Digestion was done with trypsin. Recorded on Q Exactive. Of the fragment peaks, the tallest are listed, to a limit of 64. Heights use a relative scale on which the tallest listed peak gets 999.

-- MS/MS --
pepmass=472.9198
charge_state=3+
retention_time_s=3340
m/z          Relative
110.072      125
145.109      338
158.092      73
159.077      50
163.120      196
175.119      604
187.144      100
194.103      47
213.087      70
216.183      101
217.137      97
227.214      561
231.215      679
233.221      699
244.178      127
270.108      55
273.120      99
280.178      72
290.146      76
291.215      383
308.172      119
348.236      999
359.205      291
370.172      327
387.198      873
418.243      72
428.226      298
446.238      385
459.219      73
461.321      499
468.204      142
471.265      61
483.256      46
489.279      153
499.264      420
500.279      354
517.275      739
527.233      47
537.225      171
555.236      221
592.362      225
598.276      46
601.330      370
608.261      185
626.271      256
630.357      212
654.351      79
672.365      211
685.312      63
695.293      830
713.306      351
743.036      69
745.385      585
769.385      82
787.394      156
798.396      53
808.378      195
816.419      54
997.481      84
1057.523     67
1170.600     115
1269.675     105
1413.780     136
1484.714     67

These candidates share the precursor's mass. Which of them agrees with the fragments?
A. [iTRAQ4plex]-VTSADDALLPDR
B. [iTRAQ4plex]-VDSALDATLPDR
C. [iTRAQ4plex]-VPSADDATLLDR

B.

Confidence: 0.99
Annotation: 145.11 intact tag, 158.09 y1-NH3+, 159.08 internal SA, 175.12 y1+, 194.10 y3++, 213.09 internal PD, 216.18 a1+, 244.18 b1+, 273.12 y2-NH3+, 290.15 y2+, 359.21 b2+, 370.17 y3-NH3+, 387.20 y3+, 418.24 a3+, 428.23 b3-H2O+, 446.24 b3+, 483.26 y4-NH3+, 489.28 a4+, 499.26 b4-H2O+, 500.28 y4+, 517.28 b4+, 601.33 y5+, 630.36 b5+, 654.35 y6-H2O+, 672.37 y6+, 745.39 b6+, 769.39 y7-H2O+, 787.39 y7+, 816.42 b7+
Further peaks fit a co-eluting peptide: [iTRAQ4plex]-YC[Carbamidomethyl]SASIMLGK[iTRAQ4plex], 3+, precursor 473.25. Ions: 291.22 y1+, 348.24 y2+, 461.32 y3+, 468.20 b2+, 555.24 b3+, 592.36 y4+, 626.27 b4+, 713.31 b5+